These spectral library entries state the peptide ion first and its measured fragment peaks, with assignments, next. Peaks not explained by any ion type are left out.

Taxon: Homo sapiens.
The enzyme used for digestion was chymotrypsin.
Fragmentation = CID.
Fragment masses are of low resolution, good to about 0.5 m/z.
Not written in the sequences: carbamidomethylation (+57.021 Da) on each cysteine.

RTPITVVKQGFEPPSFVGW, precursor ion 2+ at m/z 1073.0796
668.5:10 b6,
767.5:18 b7,
768.4:8 b7 isotope,
789.4:100 y7,
790.4:45 y7 isotope,
895.6:16 b8,
896.6:9 b8 isotope,
942.5:32 b17++,
971.3:30 b18++,
1023.6:27 b9,
1024.7:10 b9 isotope,
1064.4:11 prec-H2O++,
1227.7:15 b11,
1228.7:12 b11 isotope,
1339.8:8 b12-NH3,
1356.7:82 b12,
1357.8:76 b12 isotope,
1378.7:10 y12
Certainty: secure, 99%

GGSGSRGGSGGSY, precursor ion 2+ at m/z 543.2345
182.1:6 y1,
269.1:10 y2,
326.1:2 y3,
365.2:5 y4-H2O,
383.1:3 y4,
442.8:3 y10++,
443.8:46 b12-H2O++,
452.8:24 b12++,
470.2:6 y5,
477.3:8 y11-H2O++,
486.3:8 y11++,
502.3:13 b6,
534.4:100 prec-H2O++,
559.3:3 b7,
584.2:8 y7,
616.3:8 b8,
703.4:13 b9,
704.4:2 b9 isotope,
740.4:4 y8,
760.4:9 b10,
761.4:3 b10 isotope,
799.4:2 b11-H2O,
817.4:22 b11,
818.5:4 b11 isotope,
827.4:2 y9,
884.5:3 y10,
886.4:5 b12-H2O,
904.4:24 b12,
905.4:5 b12 isotope
Certainty: secure, 99%

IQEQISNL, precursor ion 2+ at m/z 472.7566
246.2:12 y2,
316.2:9 y3-NH3,
333.2:72 y3,
371.2:4 b3,
446.3:16 y4,
463.7:19 prec-H2O++,
499.3:16 b4,
500.2:3 b4 isotope,
574.4:4 y5,
584.4:3 a5,
595.3:4 b5-NH3,
612.3:100 b5,
613.3:22 b5 isotope,
681.4:4 b6-H2O,
699.4:19 b6,
700.4:4 b6 isotope,
796.4:4 b7-NH3,
813.4:21 b7,
814.4:36 y7-NH3,
815.4:8 y7-NH3 isotope
Certainty: secure, 98%